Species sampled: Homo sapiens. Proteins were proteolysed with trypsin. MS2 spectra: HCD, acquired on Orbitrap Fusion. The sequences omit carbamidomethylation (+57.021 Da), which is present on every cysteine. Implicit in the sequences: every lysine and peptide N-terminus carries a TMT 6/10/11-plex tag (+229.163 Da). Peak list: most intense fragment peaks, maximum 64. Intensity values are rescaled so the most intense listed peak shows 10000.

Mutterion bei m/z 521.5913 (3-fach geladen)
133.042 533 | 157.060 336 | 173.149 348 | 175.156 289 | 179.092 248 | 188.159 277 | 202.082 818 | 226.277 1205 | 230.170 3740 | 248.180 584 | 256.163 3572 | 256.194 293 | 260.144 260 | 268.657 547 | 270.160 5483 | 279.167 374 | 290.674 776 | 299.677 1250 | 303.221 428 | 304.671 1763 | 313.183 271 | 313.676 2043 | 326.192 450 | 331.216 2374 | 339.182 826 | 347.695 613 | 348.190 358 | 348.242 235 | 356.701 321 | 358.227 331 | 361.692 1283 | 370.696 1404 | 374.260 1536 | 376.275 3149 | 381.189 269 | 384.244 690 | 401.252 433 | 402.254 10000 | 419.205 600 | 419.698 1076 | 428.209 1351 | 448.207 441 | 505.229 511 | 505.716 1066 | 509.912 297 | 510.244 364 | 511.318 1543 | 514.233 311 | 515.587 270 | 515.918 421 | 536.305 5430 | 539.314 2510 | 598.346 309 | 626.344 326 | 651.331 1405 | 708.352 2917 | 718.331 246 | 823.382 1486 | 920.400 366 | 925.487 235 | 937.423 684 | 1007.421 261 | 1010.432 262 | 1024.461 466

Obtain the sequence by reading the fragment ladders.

The precursor m/z of 521.5913 at charge 3+ translates to a neutral mass of 1561.752 Da.

Here is the y series, read from the C-terminus and starting from water plus a proton (19.018):
y1 376.275: +357.257 = K(+229.16)
y2 536.305: +160.030 = C(+57.02)
y3 651.331: +115.026 = D
y4 708.352: +57.021 = G
y5 823.382: +115.030 = D
y6 937.423: +114.041 = N
y7 1024.461: +87.038 = S
End of the y ladder to MH+: 538.30 = an unassigned stretch

b series (read from the N-terminus; start 1.007, a proton):
b1 331.216: +330.209 = T with the terminal +229.16
b2 402.254: +71.038 = A
b3 539.314: +137.060 = H
b4 626.344: +87.030 = S

This spectrum was matched to TAHSNDGDCK, which has a computed mass of 1561.756 Da.

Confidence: almost certain
Fragment ions: 376.275 is y(1)+, 536.305 is y(2)+, 268.657 is y(2)++, 651.331 is y(3)+, 708.352 is y(4)+, 823.382 is y(5)+, 937.423 is y(6)+, 1024.461 is y(7)+, 331.216 is b(1)+, 402.254 is b(2)+, 539.314 is b(3)+, 270.160 is b(3)++, 626.344 is b(4)+, 313.676 is b(4)++, 370.696 is b(5)++, 428.209 is b(6)++, 514.233 is b(8)++, 260.144 is y(2)-NH3++, 920.400 is y(6)-NH3+, 1007.421 is y(7)-NH3+, 384.244 is b(2)-H2O+, 304.671 is b(4)-H2O++, 361.692 is b(5)-H2O++, 419.205 is b(6)-H2O++, 419.698 is b(6)-NH3++, 448.207 is b(7)-NH3++, 1010.432 is b(8)-NH3+, 505.229 is b(8)-H2O++, 505.716 is b(8)-NH3++, 303.221 is a(1)+, 374.260 is a(2)+, 511.318 is a(3)+, 598.346 is a(4)+, 515.587 is precursor-H2O+++, 515.918 is precursor-NH3+++, 202.082 is int(SN), 133.042 is immonium C(cam), 230.170 is whole tag